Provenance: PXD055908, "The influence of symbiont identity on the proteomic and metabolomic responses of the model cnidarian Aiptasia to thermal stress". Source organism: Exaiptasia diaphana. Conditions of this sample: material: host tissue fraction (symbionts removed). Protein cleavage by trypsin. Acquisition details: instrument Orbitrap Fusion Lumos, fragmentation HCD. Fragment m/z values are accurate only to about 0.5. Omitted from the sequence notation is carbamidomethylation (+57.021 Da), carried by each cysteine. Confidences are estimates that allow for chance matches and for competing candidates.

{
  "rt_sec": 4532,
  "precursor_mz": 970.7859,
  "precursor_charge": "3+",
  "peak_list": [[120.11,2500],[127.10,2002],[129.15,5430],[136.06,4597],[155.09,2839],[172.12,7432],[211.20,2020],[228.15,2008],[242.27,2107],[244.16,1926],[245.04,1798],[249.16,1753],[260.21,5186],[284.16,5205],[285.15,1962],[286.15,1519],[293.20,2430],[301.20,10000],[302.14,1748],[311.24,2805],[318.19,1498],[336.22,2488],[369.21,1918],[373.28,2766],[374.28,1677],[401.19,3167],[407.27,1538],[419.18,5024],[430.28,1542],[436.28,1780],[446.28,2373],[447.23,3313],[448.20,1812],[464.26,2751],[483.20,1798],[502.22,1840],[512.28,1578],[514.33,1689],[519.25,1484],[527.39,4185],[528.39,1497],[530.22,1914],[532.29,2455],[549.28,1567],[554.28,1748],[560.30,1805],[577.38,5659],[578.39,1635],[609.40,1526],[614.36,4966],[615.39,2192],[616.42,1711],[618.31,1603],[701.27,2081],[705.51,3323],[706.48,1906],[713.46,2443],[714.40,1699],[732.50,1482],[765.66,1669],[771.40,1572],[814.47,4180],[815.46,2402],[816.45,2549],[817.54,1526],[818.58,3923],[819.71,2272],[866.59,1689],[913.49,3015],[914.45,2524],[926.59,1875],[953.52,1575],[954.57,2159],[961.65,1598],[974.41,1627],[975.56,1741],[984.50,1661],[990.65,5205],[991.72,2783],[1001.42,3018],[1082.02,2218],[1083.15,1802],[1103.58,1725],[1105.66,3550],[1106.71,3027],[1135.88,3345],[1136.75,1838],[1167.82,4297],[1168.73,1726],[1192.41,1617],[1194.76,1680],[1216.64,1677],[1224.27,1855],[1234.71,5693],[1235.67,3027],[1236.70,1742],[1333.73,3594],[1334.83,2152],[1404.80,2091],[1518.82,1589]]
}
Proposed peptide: GNEYLGDYM[+15.9949]AFDNAVEDGDIKGFLKL - firm
Chemical formula: C130H192N30O44S; Calculated mass: 2909.3429 Da; Precursor error: -2.4 ppm; Share of listed intensity explained: 45%; Cleavages seen: 16 of 25; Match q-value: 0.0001; Source protein: SH3 domain-binding glutamic acid-rich-like protein 3 (A0A913X8Y3); Residues: 71-96; Taxon: Exaiptasia diaphana; Order not shown by the fragments: G1-N2, L5-D7, Y8-M9, A10-D12, G18-D19, G22-F23, K25-L26
Peaks accounted for: 120.11 [immonium F] | 136.06 [immonium Y] | 155.09 [b2-NH3] | 172.12 [b2] | 242.27 [y2-H2O] | 260.21 [y2] | 284.16 [b3-NH3] | 301.20 [b3] | 373.28 [y3] | 447.23 [b4-NH3] | 464.26 [b4] | 549.28 [a5] | 560.30 [b5-NH3 or y5-NH3] | 577.38 [y5] | 578.39 [y5 M+1] | 705.51 [y6] | 706.48 [y6 M+1] | 818.58 [y7] | 819.71 [y7 M+1] | 926.59 [y17²⁺] | 990.65 [y9] | 991.72 [y9 M+1] | 1082.02 [y19²⁺] | 1103.58 [b20²⁺] | 1105.66 [y10] | 1106.71 [y10 M+1] | 1167.82 [y21²⁺ or b21²⁺] | 1224.27 [y22²⁺] | 1234.71 [y11] | 1235.67 [y11 M+1] | 1333.73 [y12] | 1334.83 [y12 M+1] | 1404.80 [y13] | 1518.82 [y14]